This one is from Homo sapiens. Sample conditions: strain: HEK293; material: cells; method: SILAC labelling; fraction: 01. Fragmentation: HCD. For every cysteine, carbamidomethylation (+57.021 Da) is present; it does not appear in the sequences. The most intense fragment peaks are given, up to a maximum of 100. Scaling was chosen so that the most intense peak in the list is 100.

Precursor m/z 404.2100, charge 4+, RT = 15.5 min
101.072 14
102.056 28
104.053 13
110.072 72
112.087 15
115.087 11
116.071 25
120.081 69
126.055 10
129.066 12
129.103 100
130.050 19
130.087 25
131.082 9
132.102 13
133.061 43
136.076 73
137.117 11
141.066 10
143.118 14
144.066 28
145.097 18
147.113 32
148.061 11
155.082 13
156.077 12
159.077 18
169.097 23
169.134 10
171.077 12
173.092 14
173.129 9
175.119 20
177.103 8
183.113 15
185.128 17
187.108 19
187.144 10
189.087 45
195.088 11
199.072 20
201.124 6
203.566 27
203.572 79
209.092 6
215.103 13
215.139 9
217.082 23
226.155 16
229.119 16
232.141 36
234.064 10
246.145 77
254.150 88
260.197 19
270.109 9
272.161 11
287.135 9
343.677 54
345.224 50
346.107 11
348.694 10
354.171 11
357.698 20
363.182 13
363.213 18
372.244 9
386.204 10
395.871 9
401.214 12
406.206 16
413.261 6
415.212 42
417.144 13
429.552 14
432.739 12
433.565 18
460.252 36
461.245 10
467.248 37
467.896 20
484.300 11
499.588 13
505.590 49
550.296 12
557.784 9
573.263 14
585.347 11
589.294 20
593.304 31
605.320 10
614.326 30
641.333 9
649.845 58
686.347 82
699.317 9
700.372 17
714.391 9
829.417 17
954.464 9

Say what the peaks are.
y1 = 132.102, y3 = 345.224, y4 = 460.252, y5 = 589.294, y6 = 686.347, y6++ = 343.677, y9++ = 550.296, y10++ = 614.326, y11++ = 649.845, y11+++ = 433.565, y12++ = 700.372, y12+++ = 467.248, y13+++ = 505.590, b2 = 215.103, y10-H2O++ = 605.320, y11-NH3++ = 641.333, a2 = 187.108, internal-QRK = 413.261, internal-AQRK = 484.300, Q immonium = 101.072, E immonium = 102.056, R-NH3 immonium = 112.087

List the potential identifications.
VDTAQRKEPEDGRL
Match probability: 90%

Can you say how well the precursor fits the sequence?
The calculated value is m/z 404.2115, and the resulting error is -3.7 ppm.

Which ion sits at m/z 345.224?
At m/z 345.224: y3, corresponding to the last 3 residues (GRL), charge 1+.

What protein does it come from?
Bleomycin hydrolase (BLMH, Q13867), residues 119 to 132.